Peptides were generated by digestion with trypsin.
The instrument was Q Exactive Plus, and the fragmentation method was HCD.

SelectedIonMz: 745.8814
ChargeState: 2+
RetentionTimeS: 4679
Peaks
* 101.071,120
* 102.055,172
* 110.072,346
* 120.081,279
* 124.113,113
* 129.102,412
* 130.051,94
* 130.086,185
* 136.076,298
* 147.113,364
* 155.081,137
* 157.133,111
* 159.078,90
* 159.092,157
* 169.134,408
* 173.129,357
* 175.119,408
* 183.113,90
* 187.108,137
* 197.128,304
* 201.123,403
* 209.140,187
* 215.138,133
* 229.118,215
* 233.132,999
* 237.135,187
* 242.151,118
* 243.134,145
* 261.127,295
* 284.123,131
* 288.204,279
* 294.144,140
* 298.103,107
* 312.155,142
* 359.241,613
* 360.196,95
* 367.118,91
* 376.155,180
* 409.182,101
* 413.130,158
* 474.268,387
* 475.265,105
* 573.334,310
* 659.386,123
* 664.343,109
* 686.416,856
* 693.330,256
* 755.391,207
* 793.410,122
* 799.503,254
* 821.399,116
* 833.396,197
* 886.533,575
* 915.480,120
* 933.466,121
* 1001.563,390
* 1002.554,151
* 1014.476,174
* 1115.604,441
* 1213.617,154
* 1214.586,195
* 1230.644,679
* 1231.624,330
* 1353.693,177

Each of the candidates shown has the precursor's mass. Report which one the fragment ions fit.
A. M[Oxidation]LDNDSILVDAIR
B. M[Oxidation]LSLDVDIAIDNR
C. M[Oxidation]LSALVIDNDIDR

Answer: A
b and y ion matches: 13 for A, 4 for B and 3 for C.

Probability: 0.99
Fragment assignments:
mz,ion
173.129,int SI-CO
175.119,y1
183.113,int SI-H2O
197.128,b2-CH4SO
201.123,int SI
229.118,int LD
233.132,a2
261.127,b2
288.204,y2
312.155,b3-CH4SO
359.241,y3
376.155,b3
474.268,y4
573.334,y5
686.416,y6
799.503,y7
886.533,y8
1001.563,y9
1115.604,y10
1213.617,y11-NH3
1230.644,y11